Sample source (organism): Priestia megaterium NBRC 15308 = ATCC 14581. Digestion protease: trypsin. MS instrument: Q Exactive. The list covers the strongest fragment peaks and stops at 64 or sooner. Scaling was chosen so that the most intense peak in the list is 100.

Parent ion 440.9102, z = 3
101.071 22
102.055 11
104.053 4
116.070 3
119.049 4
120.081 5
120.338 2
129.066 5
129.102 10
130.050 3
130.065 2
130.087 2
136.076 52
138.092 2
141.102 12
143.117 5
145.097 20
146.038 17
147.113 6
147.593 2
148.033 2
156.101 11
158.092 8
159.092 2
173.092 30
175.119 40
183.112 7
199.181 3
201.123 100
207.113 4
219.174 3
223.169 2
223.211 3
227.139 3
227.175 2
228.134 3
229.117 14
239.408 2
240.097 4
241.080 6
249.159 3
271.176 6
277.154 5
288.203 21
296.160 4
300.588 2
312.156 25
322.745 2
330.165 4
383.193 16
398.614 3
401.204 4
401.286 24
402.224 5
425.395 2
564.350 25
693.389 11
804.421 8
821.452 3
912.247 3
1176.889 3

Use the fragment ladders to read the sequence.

The neutral mass is 1319.709 Da for the 3+ precursor at m/z 440.9102.

y series, read from the C-terminus, beginning at water plus a proton (19.018):
y1 175.119: +156.101 = R
y2 288.203: +113.084 = L/I
y3 401.286: +113.083 = L/I
y4 564.350: +163.064 = Y
y5 693.389: +129.039 = E
y6 821.452: +128.063 = Q
Going from the last y ion to the whole peptide (MH+): 499.26 = residues not identified by this step

b series, N-terminal residue first, counted from a proton (1.007):
b2 229.117: +228.110 = perhaps D + L/I, or E + V, or M + P (order unknown)
b3 330.165: +101.048 = T
b4 401.204: +71.039 = A

From b 401.204, y 821.452 and the neutral mass: 99.07 = V

So far the sequence reads [228.110 Da]TAVQEYLLR, with masses in place of the unread parts. Any L could be I.

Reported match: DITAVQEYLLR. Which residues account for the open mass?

228.110: DI, 228.111 by calculation
The peptide's calculated mass is 1319.709 Da.

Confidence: secure, 99%
Peak assignments: immonium Q 101.07 | immonium E 102.06 | immonium Y 136.08 | internal TA-CO 145.10 | y(1)-NH3 158.09 | internal TA 173.09 | y(1) 175.12 | internal LL-CO 199.18 | a(2) 201.12 | internal LL 227.18 | internal VQ 228.13 | b(2) 229.12 | internal YL-CO 249.16 | y(2)-NH3 271.18 | internal YL 277.15 | y(2) 288.20 | b(3)-H2O 312.16 | b(3) 330.17 | b(4)-H2O 383.19 | b(4) 401.20 | y(3) 401.29 | y(6)-H2O^2+ 402.22 | y(4) 564.35 | y(5) 693.39 | y(6)-NH3 804.42 | y(6) 821.45